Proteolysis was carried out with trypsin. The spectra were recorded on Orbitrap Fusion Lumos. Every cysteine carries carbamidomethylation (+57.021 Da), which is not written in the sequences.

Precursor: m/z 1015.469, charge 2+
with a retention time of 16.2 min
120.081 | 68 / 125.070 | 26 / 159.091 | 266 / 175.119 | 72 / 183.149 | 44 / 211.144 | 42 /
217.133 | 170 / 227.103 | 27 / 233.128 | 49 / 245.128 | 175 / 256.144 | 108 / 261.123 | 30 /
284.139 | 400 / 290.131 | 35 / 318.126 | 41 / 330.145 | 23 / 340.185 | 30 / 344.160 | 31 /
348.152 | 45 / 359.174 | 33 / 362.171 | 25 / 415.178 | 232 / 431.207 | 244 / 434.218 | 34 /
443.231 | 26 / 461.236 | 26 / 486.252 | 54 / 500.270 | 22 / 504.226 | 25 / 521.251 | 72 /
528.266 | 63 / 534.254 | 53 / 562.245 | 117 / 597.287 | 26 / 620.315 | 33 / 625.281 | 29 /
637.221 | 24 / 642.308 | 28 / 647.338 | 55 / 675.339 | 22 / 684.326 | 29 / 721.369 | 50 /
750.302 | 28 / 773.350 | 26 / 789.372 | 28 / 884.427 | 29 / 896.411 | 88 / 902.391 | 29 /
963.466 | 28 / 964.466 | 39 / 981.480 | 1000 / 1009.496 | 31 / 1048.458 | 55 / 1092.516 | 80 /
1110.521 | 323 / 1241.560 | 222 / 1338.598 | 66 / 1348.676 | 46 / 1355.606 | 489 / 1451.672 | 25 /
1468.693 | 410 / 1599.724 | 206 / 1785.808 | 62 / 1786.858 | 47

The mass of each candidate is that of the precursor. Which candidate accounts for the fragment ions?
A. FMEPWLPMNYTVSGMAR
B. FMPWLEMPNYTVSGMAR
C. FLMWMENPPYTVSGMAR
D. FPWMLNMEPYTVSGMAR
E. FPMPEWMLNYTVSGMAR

D

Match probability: 99%
Ions assigned:
175.119: y1
434.218: y4
521.251: y5
620.315: y6
721.369: y7
884.427: y8
981.480: y9
1110.521: y10
1241.560: y11
1355.606: y12
1468.693: y13
1599.724: y14
1785.808: y15
245.128: b2
431.207: b3
562.245: b4
675.339: b5
789.372: b6
504.226: y5-NH3
963.466: y9-H2O
964.466: y9-NH3
1092.516: y10-H2O
1451.672: y13-NH3
902.391: b7-H2O
217.133: a2
534.254: a4
647.338: a5
227.103: internal EP
233.128: internal PY-CO
256.144: internal PW-CO
261.123: internal PY
284.139: internal PW
290.131: internal WM-CO
318.126: internal WM
344.160: internal PYT-H2O
359.174: internal MLN
362.171: internal PYT
415.178: internal PWM
461.236: internal PYTV
528.266: internal PWML
642.308: internal PWMLN
773.350: internal PWMLNM
120.081: immonium F
159.091: immonium W